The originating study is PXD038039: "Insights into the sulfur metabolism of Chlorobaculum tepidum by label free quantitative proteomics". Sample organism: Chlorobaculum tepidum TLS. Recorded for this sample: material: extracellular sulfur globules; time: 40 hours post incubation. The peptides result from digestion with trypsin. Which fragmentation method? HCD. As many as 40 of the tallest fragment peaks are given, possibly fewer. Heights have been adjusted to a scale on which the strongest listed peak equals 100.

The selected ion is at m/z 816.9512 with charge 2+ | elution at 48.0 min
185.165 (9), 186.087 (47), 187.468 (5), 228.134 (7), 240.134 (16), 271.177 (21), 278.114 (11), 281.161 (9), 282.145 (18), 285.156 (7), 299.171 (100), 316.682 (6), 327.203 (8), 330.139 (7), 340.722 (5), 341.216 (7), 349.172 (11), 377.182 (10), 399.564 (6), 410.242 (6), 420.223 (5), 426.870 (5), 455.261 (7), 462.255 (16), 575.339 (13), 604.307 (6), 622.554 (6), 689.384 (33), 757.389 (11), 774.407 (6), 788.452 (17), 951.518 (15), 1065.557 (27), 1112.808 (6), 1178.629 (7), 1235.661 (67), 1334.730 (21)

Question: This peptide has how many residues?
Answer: Number of residues: 15.

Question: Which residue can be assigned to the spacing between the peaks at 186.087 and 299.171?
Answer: The residue mass of leucine or isoleucine (L/I) is 113.084, which matches the gap of 113.084.

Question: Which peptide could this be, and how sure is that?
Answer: NALVGINYVNLLSDK
P(correct): 99%
Alternative assignments: none

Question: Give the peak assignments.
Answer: 349.172 = y(3), 462.255 = y(4), 575.339 = y(5), 689.384 = y(6), 788.452 = y(7), 951.518 = y(8), 1065.557 = y(9), 1235.661 = y(11), 1334.730 = y(12), 186.087 = b(2), 299.171 = b(3), 455.261 = b(5), 281.161 = b(3)-H2O, 282.145 = b(3)-NH3, 271.177 = a(3), 228.134 = int(IN), 278.114 = int(NY), 285.156 = int(GIN), 327.203 = int(VNL), 341.216 = int(NLL), 377.182 = int(NYV)

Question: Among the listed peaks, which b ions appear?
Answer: b2, b3 and b5.